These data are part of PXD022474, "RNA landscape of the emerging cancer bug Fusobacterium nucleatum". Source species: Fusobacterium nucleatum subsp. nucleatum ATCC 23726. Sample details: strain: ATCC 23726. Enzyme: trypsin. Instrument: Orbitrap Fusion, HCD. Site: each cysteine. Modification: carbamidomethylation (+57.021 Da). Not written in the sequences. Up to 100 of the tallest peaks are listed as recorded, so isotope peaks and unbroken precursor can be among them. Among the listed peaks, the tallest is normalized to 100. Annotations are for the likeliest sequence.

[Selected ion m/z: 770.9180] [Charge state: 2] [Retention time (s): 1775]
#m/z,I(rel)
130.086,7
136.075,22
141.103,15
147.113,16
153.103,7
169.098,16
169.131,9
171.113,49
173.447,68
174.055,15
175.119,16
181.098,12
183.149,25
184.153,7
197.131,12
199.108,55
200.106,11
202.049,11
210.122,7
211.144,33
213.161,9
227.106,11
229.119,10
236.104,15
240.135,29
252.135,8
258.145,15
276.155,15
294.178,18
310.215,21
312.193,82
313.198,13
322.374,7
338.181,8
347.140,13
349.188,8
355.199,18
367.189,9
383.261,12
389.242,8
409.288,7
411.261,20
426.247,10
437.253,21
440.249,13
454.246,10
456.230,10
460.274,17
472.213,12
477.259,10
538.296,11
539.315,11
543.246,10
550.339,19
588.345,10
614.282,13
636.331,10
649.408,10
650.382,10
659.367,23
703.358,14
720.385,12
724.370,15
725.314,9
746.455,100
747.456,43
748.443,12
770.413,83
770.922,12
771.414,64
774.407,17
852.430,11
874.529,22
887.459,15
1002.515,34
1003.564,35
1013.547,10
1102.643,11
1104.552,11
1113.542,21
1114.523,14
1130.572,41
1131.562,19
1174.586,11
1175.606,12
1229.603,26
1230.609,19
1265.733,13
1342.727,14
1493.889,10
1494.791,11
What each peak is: 130.086 (y_1-NH3) | 147.113 (y_1) | 171.113 (a_2) | 181.098 (b_2-H2O) | 199.108 (b_2) | 258.145 (y_2-H2O) | 276.155 (y_2) | 294.178 (b_3-H2O) | 310.215 (internal PLV) | 312.193 (b_3) | 313.198 (b_3 isotope) | 389.242 (y_3) | 411.261 (b_4) | 460.274 (y_4) | 539.315 (b_5) | 588.345 (y_5) | 636.331 (b_6-H2O) | 659.367 (y_6) | 720.385 (y_13 2+) | 770.922 (prec 2+) | 774.407 (y_7) | 1002.515 (y_9) | 1113.542 (y_10-NH3) | 1130.572 (y_10) | 1342.727 (y_12)
Leading candidate: TPLVQDLN(deam)AQALEK
Confidence: high
Chemical formula: C67H113N17O24
Bond coverage: 12 of 13
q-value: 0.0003
Taxon: Fusobacterium nucleatum
Residues whose order the peaks leave open: D6-L7